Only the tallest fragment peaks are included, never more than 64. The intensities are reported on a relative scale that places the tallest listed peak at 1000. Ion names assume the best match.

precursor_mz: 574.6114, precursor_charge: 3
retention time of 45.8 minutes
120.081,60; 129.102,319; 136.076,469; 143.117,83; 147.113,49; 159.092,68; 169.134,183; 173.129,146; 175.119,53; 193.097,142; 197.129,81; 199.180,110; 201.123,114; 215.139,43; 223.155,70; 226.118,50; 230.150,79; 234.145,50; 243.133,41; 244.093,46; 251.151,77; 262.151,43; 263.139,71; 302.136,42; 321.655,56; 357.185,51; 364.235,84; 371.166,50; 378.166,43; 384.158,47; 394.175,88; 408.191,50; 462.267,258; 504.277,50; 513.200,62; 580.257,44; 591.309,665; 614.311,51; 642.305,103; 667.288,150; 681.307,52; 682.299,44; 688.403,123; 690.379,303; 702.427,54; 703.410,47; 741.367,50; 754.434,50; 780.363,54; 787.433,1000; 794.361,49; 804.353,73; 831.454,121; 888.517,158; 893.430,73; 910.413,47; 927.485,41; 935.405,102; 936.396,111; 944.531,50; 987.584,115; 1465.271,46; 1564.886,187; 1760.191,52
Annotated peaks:
y1 +R	175.119
y2 +S	262.151
y4 +SL	462.267
y5 +E	591.309
y6 +V	690.379
y7 +P	787.433
b6	804.353
b7 +M	935.405
int PV-28	169.134
int SL-28	173.129
int PV	197.129
int SL	201.123
int YGY	384.158
int YGYE	513.200
immonium Y	136.076
Likeliest peptide: YKYGYEMPVESLSR
Estimated probability: 99%
Lower-ranked matches: none
Elemental formula: C78H116N18O24S
Calculated mass: 1720.8131 Da
Precursor error: -0.4 ppm
Explained intensity: 49%
Stretches of unproven order: Y1-E6, S11-L12

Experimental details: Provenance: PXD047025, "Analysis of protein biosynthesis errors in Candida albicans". organism=Candida albicans. The sample: strain: T0; genotype: wild type; material: cells; medium: YPD; time: exponential phase (OD 1.0-1.5). For digestion, trypsin was used. What were the spectra measured on? Q Exactive.